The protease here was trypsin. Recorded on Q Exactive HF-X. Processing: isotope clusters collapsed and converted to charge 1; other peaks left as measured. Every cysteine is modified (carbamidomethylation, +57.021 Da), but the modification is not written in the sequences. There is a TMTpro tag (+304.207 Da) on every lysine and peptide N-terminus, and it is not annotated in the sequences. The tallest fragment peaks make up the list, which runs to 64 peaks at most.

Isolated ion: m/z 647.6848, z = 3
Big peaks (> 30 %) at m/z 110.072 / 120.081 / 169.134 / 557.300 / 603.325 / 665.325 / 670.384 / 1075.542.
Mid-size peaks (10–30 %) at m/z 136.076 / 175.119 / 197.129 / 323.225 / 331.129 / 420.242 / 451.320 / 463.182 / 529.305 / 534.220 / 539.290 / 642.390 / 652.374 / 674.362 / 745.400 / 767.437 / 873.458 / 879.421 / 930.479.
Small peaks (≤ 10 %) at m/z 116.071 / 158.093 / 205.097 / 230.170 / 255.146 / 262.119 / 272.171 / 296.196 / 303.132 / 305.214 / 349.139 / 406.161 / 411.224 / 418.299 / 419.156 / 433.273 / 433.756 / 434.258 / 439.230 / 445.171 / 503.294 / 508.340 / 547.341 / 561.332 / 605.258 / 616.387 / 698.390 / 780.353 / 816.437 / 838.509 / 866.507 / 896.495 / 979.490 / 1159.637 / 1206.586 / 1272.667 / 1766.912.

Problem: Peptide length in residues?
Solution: Number of residues: 14.

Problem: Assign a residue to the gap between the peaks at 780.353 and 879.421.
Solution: The distance between the peaks is 99.068, which fits the residue mass of valine (V), 99.068.

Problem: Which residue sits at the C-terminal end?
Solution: That is arginine (R).

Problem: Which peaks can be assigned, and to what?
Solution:
ion	m/z
y1	175.119
y3	439.230
y5	665.325
y6	780.353
y7	879.421
y9	1075.542
b1	420.242
b2	557.300
b3	670.384
b4	767.437
b5	866.507
b5++	433.756
y1-NH3	158.093
b2-H2O	539.290
b3-H2O	652.374
a2	529.305
a3	642.390
a5	838.509
internal-PV-CO	169.134
internal-PV	197.129
internal-VPV	296.196
internal-PVVD	411.224
H immonium	110.072
Y immonium	136.076
cleaved tag	305.214

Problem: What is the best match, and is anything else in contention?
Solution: N[Deamidated]HLPVPVVDPETYR
Match confidence: 99%
Runners-up: none

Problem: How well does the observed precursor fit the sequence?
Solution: Referenced to the computed m/z of 647.6849, the error is -0.1 ppm.

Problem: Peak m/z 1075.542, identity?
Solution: m/z 1075.542 is due to y9, that is, the last 9 residues (PVVDPETYR), charge 1+.